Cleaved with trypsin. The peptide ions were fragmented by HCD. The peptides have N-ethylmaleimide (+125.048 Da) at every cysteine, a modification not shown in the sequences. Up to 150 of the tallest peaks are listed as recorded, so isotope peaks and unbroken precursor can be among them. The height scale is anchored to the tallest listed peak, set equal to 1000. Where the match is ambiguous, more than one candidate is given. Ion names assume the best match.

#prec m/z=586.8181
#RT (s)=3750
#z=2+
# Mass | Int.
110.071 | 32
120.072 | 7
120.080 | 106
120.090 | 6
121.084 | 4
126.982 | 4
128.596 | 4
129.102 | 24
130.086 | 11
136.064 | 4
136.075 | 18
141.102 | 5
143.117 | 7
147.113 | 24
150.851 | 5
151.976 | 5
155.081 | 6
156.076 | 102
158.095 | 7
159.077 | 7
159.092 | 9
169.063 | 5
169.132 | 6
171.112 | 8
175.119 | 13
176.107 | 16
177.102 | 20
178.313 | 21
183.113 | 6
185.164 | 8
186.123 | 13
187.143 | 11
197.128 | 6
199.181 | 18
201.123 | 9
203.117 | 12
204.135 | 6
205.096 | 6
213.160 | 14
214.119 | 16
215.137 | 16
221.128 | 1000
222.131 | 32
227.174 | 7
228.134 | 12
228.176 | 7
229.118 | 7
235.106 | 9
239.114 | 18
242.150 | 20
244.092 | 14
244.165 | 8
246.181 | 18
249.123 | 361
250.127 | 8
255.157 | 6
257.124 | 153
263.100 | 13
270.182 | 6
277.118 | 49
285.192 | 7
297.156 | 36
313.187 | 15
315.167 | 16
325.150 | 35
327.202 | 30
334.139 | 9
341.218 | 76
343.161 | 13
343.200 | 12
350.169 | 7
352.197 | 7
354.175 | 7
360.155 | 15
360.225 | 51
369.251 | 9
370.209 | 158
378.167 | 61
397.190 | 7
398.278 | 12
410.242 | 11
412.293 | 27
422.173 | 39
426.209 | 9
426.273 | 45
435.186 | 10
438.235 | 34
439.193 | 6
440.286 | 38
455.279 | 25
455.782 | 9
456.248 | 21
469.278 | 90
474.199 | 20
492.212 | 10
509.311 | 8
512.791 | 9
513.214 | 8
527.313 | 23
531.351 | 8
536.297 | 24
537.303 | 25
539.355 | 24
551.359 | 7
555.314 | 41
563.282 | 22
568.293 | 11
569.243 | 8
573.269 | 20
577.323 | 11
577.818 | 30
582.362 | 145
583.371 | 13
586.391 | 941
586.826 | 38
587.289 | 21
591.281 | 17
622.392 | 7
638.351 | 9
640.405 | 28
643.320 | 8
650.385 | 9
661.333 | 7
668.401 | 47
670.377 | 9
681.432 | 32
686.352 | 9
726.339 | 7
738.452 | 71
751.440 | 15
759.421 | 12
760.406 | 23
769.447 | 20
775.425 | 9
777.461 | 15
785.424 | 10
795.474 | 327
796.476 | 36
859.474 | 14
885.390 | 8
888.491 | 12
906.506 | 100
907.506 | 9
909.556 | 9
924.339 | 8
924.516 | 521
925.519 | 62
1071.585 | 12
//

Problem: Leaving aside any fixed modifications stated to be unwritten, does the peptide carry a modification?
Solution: None to report.

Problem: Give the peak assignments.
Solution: 156.08: y1 +H, 257.12: y2 +T, 370.21: y3 +I, 469.28: y4 +V, 582.36: y5 +L, 681.43: y6 +V, 341.22: y6²⁺, 738.45: y7 +G, 795.47: y8 +G, 924.52: y9 +E, 1071.59: y10 +F, 536.30: y10²⁺, 249.12: b2 +TF, 378.17: b3 +E, 435.19: b4 +G, 492.21: b5 +G, 591.28: b6 +V, 239.11: y2-H2O, 352.20: y3-H2O, 777.46: y8-H2O, 906.51: y9-H2O, 360.16: b3-H2O, 474.20: b5-H2O, 573.27: b6-H2O, 686.35: b7-H2O, 785.42: b8-H2O, 221.13: a2, 350.17: a3, 563.28: a6, 577.82: parent-H2O²⁺, 185.16: VL-CO internal, 187.14: IT-CO internal, 197.13: IT-H2O internal, 213.16: VL internal, 214.12: GGV internal, 215.14: IT internal, 244.09: EGG internal, 270.18: GVL internal, 277.12: FE internal, 327.20: GGVL internal, 334.14: FEG internal, 343.16: EGGV internal, 369.25: GVLV internal, 110.07: Imm-H, 120.08: Imm-F, 121.08: Imm-F iso1, 222.13: a2 iso1, 250.13: b2 iso1, 796.48: y8 iso1, 907.51: y9-H2O iso1, 925.52: y9 iso1

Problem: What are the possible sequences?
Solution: {"TFEGGVLVITH": "99%"}

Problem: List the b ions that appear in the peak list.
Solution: b2, b3, b4, b5 and b6.

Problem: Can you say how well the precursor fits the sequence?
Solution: Theory gives m/z 586.8191; the error is then -1.8 ppm.

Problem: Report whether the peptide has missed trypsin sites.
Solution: None were missed.